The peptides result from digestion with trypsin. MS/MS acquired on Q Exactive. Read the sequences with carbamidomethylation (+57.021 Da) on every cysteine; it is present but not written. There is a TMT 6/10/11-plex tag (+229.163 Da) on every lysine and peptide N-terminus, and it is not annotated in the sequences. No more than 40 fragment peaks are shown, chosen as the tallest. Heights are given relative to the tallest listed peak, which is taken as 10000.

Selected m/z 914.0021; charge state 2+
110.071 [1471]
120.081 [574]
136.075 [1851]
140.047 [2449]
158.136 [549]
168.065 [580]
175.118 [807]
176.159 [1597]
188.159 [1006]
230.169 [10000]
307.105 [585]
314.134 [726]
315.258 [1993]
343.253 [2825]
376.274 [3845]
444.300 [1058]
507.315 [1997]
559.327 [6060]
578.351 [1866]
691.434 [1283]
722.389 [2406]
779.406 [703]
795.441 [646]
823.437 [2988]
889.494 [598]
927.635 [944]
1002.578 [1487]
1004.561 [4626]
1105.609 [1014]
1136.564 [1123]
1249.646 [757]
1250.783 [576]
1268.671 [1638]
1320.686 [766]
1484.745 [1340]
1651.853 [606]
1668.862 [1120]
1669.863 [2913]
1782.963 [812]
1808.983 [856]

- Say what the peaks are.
  y1 (376.274) | y2 (507.315) | y3 (578.351) | y4 (691.434) | y7 (1004.561) | y8 (1105.609) | y9 (1268.671) | y11 (1484.745) | b1 (343.253) | b2 (444.300) | b3 (559.327) | b4 (722.389) | b5 (823.437) | b8 (1136.564) | b9 (1249.646) | b10 (1320.686) | y6-H2O (889.494) | a1 (315.258) | a5 (795.441) | int(PSE) (314.134) | imm(Y) (136.075) | cleaved tag (230.169)

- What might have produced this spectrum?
  - ITDYTPSELAMK (firm, 99%)